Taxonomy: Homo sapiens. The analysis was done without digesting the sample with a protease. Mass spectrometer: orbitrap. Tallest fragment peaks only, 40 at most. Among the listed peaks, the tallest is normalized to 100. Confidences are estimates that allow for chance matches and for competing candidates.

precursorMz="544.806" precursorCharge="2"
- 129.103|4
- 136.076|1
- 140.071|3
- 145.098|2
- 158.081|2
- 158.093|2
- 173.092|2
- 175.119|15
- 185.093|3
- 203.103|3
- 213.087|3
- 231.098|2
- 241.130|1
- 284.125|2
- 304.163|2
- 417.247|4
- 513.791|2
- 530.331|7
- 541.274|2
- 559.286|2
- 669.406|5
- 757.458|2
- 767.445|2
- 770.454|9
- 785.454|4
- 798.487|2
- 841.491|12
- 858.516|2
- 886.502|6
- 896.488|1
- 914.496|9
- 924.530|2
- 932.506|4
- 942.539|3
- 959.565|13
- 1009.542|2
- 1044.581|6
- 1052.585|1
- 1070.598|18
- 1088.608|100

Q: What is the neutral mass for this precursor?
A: 1087.597 Da, i.e. (m/z − 1.00728) × 2.

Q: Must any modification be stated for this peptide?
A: Nope.

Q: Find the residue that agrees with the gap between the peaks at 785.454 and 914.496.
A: For a gap of 129.042, the match is glutamate (E), with residue mass 129.043.

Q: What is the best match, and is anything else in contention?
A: ETATRILER 0.99

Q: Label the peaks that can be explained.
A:
| m/z | ion |
|---|---|
| 1088.608 | prec |
| 175.119 | y1 |
| 959.565 | y8 |
| 841.491 | y7-NH3 |
| 770.454 | y6-NH3 |
| 914.496 | b8 |
| 530.331 | y4 |
| 886.502 | a8 |
| 669.406 | y5-NH3 |
| 417.247 | y3 |
| 785.454 | b7 |
| 213.087 | b2-H2O |
| 203.103 | a2 |
| 942.539 | y8-NH3 |
| 757.458 | a7 |
| 541.274 | b5-H2O |
| 158.093 | y1-NH3 |
| 858.516 | y7 |
| 559.286 | b5 |
| 284.125 | b3-H2O |
| 231.098 | b2 |
| 304.163 | y2 |
| 767.445 | b7-H2O |
| 896.488 | b8-H2O |

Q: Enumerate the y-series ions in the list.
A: y1, y2, y3, y4, y7 and y8.

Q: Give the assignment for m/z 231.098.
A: m/z 231.098 is b2: the first 2 residues (ET), charge 1+.